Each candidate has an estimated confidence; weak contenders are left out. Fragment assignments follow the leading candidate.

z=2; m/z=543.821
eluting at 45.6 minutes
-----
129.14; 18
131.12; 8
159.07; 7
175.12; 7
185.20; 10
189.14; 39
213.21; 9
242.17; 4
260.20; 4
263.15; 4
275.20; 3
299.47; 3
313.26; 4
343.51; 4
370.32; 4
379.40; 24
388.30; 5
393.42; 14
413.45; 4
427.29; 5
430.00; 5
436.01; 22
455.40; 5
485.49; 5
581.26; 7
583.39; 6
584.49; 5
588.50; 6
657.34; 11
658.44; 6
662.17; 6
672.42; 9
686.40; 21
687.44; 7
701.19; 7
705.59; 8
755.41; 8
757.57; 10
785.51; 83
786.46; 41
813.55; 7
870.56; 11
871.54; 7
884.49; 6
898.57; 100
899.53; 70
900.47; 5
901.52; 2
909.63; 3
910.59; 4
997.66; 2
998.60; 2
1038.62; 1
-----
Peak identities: {"y2+": 189.14, "b2+": 242.17, "a4+": 370.32, "b9++": 393.42, "a5+": 427.29, "b5+": 455.40, "b7+": 583.39, "b8+": 686.40, "b8+ M+1": 687.44, "a9+": 757.57, "b9+": 785.51, "b9+ M+1": 786.46, "a10+": 870.56, "b10+": 898.57, "b10+ M+1": 899.53, "b11+": 997.66}
Best candidate: IKGVGGACVLVA - 99%
Theoretical neutral mass: 1085.6267 Da
Backbone bonds with an ion: 7 of 11
From protein: Large ribosomal subunit protein uL15 (Rpl27a, P14115)
Residues: 137-148
Organism: Mus musculus
Precursor neutral mass: 1085.627 Da

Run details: Biological source: Mus musculus. Recorded for this sample: strain: TX1072 female embryonic stem cell line or derived clone; material: embryonic stem cell nuclear extract; extract: anti-FLAG immunoprecipitation, on-bead digest. Protease used: trypsin. Spectra were acquired by HCD fragmentation; the instrument was Orbitrap Fusion. Fragment m/z values are accurate only to about 0.5.